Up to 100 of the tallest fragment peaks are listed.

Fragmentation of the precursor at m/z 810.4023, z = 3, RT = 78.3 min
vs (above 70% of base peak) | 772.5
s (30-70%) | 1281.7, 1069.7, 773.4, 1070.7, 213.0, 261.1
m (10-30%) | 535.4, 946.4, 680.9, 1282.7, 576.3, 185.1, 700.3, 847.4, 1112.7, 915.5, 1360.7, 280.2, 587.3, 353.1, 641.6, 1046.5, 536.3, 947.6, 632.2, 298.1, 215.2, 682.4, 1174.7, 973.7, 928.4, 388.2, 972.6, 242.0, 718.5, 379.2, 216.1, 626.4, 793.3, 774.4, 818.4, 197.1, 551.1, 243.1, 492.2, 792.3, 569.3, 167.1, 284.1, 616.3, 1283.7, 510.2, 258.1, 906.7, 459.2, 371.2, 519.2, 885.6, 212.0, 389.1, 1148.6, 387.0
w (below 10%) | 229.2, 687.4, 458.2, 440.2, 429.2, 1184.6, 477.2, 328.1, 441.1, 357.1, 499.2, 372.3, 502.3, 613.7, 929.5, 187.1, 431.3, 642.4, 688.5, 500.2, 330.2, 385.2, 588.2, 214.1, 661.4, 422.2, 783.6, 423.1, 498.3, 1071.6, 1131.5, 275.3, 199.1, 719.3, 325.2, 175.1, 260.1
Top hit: ELQSEMEVMAPDPSLPVGMIQK
Probability correct: 0.90
PTMs: none; Elemental formula: C104H173N25O35S3; Calculated monoisotopic mass: 2428.1688 Da; Share of listed intensity explained: 46%; Bonds covered: 15 of 21; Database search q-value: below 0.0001; Observed mass: 2428.185 Da
Peak assignments:
- 772.5: y7
- 1281.7: y12
- 1069.7: y10
- 773.4: y7 iso1
- 1070.7: y10 iso1
- 535.4: y10 2+
- 946.4: b8
- 680.9: b12 2+
- 1282.7: y12 iso1
- 576.3: y5
- 700.3: b6-H2O
- 847.4: b7
- 1360.7: b12
- 587.3: b5
- 641.6: y12 2+
- 947.6: b8 iso1
- 215.2: a2
- 928.4: b8-H2O
- 388.2: y3
- 972.6: y9
- 569.3: b5-H2O
- 371.2: b3
- 519.2: y4
- 885.6: y8
- 1148.6: b10
- 458.2: b4
- 1184.6: y11
- 502.3: y4-NH3
- 929.5: b8-H2O iso1
- 588.2: b5 iso1
- 1131.5: b10-NH3
- 275.3: y2

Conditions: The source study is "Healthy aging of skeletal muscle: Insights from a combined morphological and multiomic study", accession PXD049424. Sample species: Homo sapiens. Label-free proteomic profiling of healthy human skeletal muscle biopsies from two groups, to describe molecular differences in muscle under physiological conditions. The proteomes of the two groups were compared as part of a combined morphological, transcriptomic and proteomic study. The protease here was trypsin. Data were collected with HCD fragmentation on Orbitrap Fusion Lumos. The fragment scans are low resolution (about ±0.5 m/z).